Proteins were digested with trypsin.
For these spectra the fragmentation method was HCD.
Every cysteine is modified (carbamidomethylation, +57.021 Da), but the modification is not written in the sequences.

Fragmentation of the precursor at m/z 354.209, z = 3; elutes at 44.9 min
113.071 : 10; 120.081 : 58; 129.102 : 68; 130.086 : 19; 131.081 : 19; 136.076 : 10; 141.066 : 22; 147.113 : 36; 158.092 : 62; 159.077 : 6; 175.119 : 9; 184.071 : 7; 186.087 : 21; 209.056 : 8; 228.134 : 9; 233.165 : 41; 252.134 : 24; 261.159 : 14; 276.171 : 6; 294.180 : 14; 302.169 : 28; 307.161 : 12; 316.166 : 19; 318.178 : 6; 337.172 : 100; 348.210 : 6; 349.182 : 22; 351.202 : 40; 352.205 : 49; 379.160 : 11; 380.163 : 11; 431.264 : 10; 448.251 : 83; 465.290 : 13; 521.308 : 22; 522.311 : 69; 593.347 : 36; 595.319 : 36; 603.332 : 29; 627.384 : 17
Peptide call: SAFKPVLGNK
Conf.: 99%
Not ruled out: none
Order taken from the database: S1-A2, F3-K4, P5-V6
Peak labels: 120.08 -> Imm-F | 129.10 -> y(1)-H2O | 130.09 -> y(1)-NH3 | 131.08 -> y(2) 2+ | 141.07 -> b(2)-H2O | 147.11 -> y(1) | 159.08 -> b(2) | 261.16 -> y(2) | 318.18 -> y(3) | 348.21 -> parent-H2O 3+ | 431.26 -> y(4) | 627.38 -> y(6)